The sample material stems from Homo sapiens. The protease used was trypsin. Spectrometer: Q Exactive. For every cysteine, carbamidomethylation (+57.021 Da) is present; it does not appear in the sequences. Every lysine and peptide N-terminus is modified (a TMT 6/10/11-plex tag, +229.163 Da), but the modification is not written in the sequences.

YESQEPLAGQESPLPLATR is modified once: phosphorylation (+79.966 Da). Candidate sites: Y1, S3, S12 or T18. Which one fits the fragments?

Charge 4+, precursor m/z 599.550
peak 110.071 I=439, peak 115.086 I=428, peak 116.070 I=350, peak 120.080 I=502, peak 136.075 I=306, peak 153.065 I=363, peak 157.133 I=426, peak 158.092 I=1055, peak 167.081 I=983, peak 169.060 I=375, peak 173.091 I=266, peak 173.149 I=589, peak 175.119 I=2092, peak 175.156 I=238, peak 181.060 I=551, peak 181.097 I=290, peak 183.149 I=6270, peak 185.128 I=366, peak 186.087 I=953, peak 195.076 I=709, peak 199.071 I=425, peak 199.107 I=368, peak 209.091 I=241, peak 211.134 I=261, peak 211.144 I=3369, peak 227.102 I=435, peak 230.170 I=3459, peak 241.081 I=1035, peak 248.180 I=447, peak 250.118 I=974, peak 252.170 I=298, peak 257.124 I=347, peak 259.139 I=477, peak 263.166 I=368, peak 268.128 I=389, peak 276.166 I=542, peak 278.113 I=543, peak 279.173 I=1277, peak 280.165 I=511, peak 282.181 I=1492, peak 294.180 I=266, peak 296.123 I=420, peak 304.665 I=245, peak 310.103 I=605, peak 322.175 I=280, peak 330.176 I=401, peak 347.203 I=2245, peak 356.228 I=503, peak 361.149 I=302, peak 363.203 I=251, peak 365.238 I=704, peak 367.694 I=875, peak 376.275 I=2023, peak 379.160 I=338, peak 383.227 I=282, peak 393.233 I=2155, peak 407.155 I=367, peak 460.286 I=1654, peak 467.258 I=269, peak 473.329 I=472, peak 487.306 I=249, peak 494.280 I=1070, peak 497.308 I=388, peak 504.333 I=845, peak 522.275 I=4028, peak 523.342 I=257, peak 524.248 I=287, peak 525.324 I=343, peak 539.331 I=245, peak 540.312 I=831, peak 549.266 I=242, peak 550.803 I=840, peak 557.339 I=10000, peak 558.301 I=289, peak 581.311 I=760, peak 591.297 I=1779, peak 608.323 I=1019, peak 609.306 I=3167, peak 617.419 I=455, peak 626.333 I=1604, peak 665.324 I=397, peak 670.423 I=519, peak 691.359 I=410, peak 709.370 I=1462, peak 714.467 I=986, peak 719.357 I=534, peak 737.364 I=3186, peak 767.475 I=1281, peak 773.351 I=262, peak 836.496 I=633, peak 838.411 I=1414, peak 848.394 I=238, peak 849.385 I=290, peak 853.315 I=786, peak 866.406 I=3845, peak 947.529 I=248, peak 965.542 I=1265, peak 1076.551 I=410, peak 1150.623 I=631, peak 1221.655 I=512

Site = S12; peptide = YESQEPLAGQES(ph)PLPLATR. Supporting ion data: y(3) at 347.203, y(4) at 460.286 and y(5) at 557.339. Fit: S12, not T18. Compatible with b(3) at 609.306, b(4) at 737.364 and b(5) at 866.406: S12. Not compatible: S3. Localization to S12 is in line with b(2) at 522.275, b(4) at 737.364 and b(5) at 866.406; localization to Y1 is not.

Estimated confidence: very high
Fragment annotation: y(1) 175.119; y(2) 276.166; y(3) 347.203; y(4) 460.286; y(5) 557.339; y(5)++ 279.173; y(6) 670.423; y(7) 767.475; b(1) 393.233; b(2) 522.275; b(3) 609.306; b(4) 737.364; b(5) 866.406; b(7) 1076.551; y(1)-NH3 158.092; y(2)-NH3 259.139; y(3)-NH3 330.176; y(5)-H2O 539.331; y(5)-NH3 540.312; y(8)-H3PO4 836.496; y(9)-H3PO4 965.542; y(11)-H3PO4 1150.623; y(12)-H3PO4 1221.655; b(3)-H2O 591.297; b(4)-H2O 719.357; b(5)-H2O 848.394; b(5)-NH3 849.385; a(1) 365.238; a(2) 494.280; a(3) 581.311; a(4) 709.370; a(5) 838.411; internal LA-CO 157.133; internal AT 173.091; internal PL-CO 183.149; internal LA 185.128; internal GQ 186.087; internal EP-CO 199.107; internal EP-H2O 209.091; internal PL 211.144; internal EP 227.102; internal AGQ 257.124; internal PLA 282.181; internal PLAT 383.227; internal PLAGQ 467.258; imm. Y 136.075; cleaved tag 230.170